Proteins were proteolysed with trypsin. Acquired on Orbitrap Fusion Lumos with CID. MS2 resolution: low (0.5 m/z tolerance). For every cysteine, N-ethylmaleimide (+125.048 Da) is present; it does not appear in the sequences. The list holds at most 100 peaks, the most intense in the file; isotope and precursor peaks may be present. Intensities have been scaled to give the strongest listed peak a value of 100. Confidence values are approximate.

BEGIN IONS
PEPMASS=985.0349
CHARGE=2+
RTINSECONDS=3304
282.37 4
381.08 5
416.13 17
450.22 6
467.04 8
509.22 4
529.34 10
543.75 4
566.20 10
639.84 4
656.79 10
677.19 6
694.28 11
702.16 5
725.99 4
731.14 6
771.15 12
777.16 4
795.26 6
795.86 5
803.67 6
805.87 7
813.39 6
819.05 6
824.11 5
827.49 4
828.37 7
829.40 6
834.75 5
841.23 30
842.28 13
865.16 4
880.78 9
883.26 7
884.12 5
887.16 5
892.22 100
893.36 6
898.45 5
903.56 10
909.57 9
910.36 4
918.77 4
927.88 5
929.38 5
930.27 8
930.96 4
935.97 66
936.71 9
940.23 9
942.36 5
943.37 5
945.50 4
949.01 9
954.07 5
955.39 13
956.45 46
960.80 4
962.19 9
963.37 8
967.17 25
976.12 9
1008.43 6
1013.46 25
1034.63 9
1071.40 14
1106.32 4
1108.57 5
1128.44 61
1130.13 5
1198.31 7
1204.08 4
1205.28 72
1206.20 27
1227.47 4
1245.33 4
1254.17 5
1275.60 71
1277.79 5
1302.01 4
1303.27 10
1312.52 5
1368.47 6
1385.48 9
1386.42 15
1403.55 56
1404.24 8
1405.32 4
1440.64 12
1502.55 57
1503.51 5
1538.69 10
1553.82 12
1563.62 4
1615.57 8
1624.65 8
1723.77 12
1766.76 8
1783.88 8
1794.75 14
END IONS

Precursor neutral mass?
1968.055 Da, obtained as 2 × (m/z − 1.00728).

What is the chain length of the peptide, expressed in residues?
Number of residues: 19.

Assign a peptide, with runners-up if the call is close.
1. GKPAIVQFGDNANQIAVAR: almost certain

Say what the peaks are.
ion	m/z
y4	416.13
b5-NH3	450.22
b5	467.04
y5	529.34
b6	566.20
b13 2+	656.79
b7-NH3	677.19
b7	694.28
y7	771.15
a8	813.39
b8	841.23
y17 2+	892.22
b9	898.45
y9	956.45
precursor-H2O 2+	976.12
b10	1013.46
y10	1071.40
y11	1128.44
b12	1198.31
y12	1275.60
b13	1312.52
y13-H2O	1385.48
y13-NH3	1386.42
y13	1403.55
b14	1440.64
y14	1502.55
y14 M+1	1503.51
b15	1553.82
y15	1615.57
b16	1624.65
b17	1723.77
y17-NH3 or a18	1766.76
y17	1783.88
b18	1794.75

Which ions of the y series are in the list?
y4, y5, y7, y9, y10, y11, y12, y13, y14, y15 and y17.